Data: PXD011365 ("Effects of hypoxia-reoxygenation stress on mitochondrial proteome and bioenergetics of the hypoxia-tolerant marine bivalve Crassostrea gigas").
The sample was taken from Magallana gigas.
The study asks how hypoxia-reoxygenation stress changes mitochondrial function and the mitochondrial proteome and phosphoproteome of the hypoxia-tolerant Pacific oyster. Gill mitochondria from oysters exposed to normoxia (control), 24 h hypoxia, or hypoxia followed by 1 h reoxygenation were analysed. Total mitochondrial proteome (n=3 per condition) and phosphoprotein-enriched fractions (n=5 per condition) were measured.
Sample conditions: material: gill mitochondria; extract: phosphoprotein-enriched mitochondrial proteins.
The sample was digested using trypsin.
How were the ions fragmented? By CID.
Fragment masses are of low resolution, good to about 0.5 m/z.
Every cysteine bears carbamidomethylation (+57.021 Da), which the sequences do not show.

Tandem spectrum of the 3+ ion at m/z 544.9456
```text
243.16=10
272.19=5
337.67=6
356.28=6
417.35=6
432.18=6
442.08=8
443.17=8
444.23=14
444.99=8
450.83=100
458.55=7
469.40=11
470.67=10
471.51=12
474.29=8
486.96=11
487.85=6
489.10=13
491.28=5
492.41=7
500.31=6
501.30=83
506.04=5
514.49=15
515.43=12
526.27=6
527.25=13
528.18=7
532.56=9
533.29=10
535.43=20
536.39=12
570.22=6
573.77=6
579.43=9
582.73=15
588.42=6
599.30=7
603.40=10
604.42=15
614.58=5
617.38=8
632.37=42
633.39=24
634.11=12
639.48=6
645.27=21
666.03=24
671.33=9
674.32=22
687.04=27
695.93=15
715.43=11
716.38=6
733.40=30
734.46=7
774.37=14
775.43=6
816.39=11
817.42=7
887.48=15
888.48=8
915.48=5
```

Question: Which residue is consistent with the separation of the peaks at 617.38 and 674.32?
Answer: Gap of 56.94 observed, consistent with residue mass 57.02 for glycine (G).

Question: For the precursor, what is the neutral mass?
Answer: From (m/z − 1.00728) × 3 we get 1631.815 Da.

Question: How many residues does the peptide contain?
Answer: It has 14 residues.

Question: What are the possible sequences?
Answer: {"LELIYTPEGGQEQR": "99%"}

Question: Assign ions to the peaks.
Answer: {"y3": 432.18, "y5": 617.38, "y6": 674.32, "y6++": 337.67, "y8++": 450.83, "y9++": 501.30, "y10++": 582.73, "y11++": 639.48, "y12++": 695.93, "b2": 243.16, "b3": 356.28, "b4": 469.40, "b5": 632.37, "b6": 733.40, "b12++": 666.03, "y5-H2O": 599.30, "b6-H2O": 715.43, "a5": 604.42, "b6-H2O isotope": 716.38, "b6 isotope": 734.46}